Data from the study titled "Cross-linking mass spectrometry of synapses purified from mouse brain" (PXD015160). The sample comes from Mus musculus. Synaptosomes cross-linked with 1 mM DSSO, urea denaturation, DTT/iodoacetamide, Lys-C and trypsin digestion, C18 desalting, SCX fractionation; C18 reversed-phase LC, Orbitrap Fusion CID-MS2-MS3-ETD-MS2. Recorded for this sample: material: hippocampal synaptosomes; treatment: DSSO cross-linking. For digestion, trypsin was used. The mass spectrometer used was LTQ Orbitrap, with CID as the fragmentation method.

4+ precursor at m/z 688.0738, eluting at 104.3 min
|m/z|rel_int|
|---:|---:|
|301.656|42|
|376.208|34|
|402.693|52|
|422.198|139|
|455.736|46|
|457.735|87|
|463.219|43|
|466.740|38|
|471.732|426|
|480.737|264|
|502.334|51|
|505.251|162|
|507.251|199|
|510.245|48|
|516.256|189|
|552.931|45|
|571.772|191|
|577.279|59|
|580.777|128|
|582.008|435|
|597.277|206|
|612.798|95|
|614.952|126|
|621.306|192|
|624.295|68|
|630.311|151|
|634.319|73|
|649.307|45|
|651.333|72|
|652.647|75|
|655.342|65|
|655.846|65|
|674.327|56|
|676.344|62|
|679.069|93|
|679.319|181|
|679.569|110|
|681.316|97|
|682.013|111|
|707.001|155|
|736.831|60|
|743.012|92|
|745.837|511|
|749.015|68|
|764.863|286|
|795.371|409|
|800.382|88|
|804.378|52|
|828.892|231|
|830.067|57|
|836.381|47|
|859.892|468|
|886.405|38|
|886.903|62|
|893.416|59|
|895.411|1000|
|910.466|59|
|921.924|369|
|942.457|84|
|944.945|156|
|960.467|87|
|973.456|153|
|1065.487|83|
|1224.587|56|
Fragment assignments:
502.334 y4
624.295 y10 2+
681.316 y11 2+
745.837 y12 2+
795.371 y13 2+
859.892 y14 2+
895.411 y15 2+
597.277 y15 3+
944.945 y16 2+
973.456 y17 2+
649.307 y17 3+
749.015 y19 3+
505.251 b4
301.656 b5 2+
804.378 b6
402.693 b6 2+
960.467 b8
480.737 b8 2+
516.256 b9 2+
580.777 b10 2+
630.311 b11 2+
736.831 y12-H2O 2+
886.405 y15-H2O 2+
886.903 y15-NH3 2+
1065.487 y18-H2O 2+
422.198 b7-H2O 2+
942.457 b8-H2O
471.732 b8-H2O 2+
507.251 b9-H2O 2+
571.772 b10-H2O 2+
621.306 b11-H2O 2+
Leading candidate: GRQYPW[+15.9949]GVAEVENGEHC[+57.0215]DFTILR (more likely than not, 80%) / GRQYP[+15.9949]WGVAEVENGEHC[+57.0215]DFTILR (less likely, 10%)
The peaks do not settle the modification site.